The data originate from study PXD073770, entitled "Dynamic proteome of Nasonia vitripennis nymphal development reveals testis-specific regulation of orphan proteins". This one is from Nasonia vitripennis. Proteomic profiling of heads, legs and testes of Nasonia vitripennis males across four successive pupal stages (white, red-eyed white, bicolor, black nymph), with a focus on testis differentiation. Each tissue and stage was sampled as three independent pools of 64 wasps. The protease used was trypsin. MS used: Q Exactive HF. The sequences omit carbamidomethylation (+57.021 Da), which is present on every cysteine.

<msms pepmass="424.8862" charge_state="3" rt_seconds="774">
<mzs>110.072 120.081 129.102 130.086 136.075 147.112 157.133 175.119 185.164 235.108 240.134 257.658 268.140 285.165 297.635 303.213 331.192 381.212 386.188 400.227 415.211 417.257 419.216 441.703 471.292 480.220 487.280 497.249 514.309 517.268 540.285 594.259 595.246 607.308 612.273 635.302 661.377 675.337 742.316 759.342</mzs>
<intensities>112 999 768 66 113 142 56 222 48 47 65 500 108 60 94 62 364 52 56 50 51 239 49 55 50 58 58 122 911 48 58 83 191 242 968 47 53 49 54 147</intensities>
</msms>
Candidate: QRPDDFPNKR
Assignment confidence: almost certain, 99%
Modifications: none
Explained intensity: 70%
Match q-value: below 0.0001
Precursor neutral mass: 1271.637 Da
Assignments:
120.081 → imm. F
175.119 → y1
257.658 → y4++
268.140 → b2-NH3
285.165 → b2
297.635 → b5-H2O++
303.213 → y2
331.192 → y5++
400.227 → y3-NH3
417.257 → y3
480.220 → b4-NH3
497.249 → b4
514.309 → y4
594.259 → b5-H2O
595.246 → b5-NH3
612.273 → b5
661.377 → y5
742.316 → b6-NH3
759.342 → b6